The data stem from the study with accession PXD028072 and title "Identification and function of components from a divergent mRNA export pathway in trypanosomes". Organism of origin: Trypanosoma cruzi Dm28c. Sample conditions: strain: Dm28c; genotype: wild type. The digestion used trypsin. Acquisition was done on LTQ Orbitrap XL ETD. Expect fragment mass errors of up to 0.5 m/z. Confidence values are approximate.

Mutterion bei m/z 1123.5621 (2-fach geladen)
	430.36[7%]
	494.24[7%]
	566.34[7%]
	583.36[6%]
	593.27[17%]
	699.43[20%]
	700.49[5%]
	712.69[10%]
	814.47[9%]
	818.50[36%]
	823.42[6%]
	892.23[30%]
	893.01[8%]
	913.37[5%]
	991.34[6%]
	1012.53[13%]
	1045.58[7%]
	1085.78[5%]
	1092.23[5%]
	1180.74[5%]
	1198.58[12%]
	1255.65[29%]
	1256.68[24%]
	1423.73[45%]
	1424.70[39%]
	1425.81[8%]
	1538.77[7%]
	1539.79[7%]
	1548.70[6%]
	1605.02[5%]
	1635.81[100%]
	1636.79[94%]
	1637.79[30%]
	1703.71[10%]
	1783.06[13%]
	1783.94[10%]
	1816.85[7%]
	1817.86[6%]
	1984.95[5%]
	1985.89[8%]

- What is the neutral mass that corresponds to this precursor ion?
  A neutral mass of 2245.110 Da follows from (m/z − 1.00728) × 2.

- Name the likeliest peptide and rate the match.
  GVGSYFPDPAGGEVVDGVLWPK, 0.99

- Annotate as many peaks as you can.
  1635.81 (y16), 1636.79 (y16 isotope), 1423.73 (y14), 1424.70 (y14 isotope), 818.50 (y16 2+), 892.23 (y17 2+), 1255.65 (y12), 1256.68 (y12 isotope), 699.43 (y6), 593.27 (b6-H2O), 1783.06 (y17), 1012.53 (y9), 1198.58 (y11), 712.69 (y14 2+), 1703.71 (b18), 1783.94 (y17 isotope), 814.47 (y7), 1985.89 (b20-NH3), 1539.79 (y15 isotope), 1045.58 (y20 2+), 430.36 (y3), 1538.77 (y15), 1816.85 (b19), 1817.86 (b19 isotope), 991.34 (b10), 583.36 (a6), 823.42 (b8), 700.49 (y6 isotope), 1984.95 (b20-H2O), 1180.74 (y11-H2O), 913.37 (y8)

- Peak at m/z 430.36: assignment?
  Peak m/z 430.36 -> y3: the last 3 residues (WPK), charge 1+.

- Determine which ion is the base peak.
  The ion observed at m/z 1635.81 is y16. It represents the last 16 residues (PDPAGGEVVDGVLWPK), charge 1+.

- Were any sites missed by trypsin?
  No missed sites.

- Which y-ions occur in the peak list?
  y3, y6, y7, y8, y9, y11, y12, y14, y15, y16, y17 and y20.